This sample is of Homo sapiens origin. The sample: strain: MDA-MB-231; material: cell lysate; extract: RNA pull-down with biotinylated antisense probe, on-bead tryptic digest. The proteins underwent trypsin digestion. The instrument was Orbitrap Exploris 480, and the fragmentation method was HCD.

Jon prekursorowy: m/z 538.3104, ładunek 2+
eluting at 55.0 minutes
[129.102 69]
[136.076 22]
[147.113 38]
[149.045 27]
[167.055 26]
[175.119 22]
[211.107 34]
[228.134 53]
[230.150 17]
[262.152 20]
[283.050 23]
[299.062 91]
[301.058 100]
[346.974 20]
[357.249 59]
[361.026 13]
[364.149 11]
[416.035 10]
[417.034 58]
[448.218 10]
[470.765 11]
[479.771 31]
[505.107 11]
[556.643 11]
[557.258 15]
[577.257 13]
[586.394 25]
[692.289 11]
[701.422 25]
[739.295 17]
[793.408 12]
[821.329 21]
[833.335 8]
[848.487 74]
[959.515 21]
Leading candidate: VQFDTKPLK (almost certain)
PTMs: none
Formula: C50H82N12O14
Precursor mass error: -1.0 ppm
Intensity explained: 43%
Bond coverage: 5 of 8
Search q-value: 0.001
From protein: NFX1-type zinc finger-containing protein 1 (ZNFX1, Q9P2E3)
Location: 430-438
Protein's organism: Homo sapiens
Measured neutral mass: 1074.606 Da
Residues the ladder does not order: V1-Q2, T5-K6, P7-L8
Labelled peaks: 147.113 [y1] | 357.249 [y3] | 586.394 [y5] | 701.422 [y6] | 848.487 [y7] | 228.134 [b2] | 129.102 [y1-H2O] | 959.515 [y8-NH3] | 479.771 [y8-H2O 2+] | 211.107 [b2-NH3] | 364.149 [int(FDT)]